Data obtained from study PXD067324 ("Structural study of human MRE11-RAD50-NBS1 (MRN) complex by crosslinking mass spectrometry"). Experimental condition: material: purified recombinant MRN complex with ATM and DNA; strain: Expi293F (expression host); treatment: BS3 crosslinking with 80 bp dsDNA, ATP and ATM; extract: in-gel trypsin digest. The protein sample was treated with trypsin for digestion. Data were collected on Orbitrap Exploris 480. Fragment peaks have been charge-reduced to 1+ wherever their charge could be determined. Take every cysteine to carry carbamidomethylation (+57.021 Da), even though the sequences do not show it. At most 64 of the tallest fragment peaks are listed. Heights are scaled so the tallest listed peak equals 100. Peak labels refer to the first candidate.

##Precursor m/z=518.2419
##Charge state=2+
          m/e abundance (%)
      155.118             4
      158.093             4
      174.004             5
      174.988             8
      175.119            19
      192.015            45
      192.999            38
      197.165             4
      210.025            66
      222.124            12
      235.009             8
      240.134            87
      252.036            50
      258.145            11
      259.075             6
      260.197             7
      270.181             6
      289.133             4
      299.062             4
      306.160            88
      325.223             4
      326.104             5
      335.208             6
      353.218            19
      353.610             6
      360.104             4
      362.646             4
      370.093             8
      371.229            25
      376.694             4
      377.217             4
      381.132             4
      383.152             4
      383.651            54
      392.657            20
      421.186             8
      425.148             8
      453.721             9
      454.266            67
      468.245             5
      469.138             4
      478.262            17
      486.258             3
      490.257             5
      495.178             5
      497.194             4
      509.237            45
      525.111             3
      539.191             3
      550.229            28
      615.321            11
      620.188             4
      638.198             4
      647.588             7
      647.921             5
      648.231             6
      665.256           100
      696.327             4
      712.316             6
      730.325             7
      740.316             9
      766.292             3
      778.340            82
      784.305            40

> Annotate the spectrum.
- y1, 175.119
- y2, 306.160
- y3, 421.186
- y4, 550.229
- y5, 665.256
- y6, 778.340
- y7²⁺, 453.721
- b2, 258.145
- b3, 371.229
- b4, 486.258
- b6, 730.325
- y1-NH3, 158.093
- y2-NH3, 289.133
- y5-NH3, 648.231
- b2-H2O, 240.134
- b3-H2O, 353.218
- b4-H2O, 468.245
- b6-H2O, 712.316
- prec-H2O²⁺, 509.237
- internal-N[+0.9840]ED, 360.104

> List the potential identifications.
EKIN[+0.9840]EDMR [secure, 99%]

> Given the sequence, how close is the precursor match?
Calculated m/z: 518.2424; error: -1.0 ppm.

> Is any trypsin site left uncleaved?
1, after K2.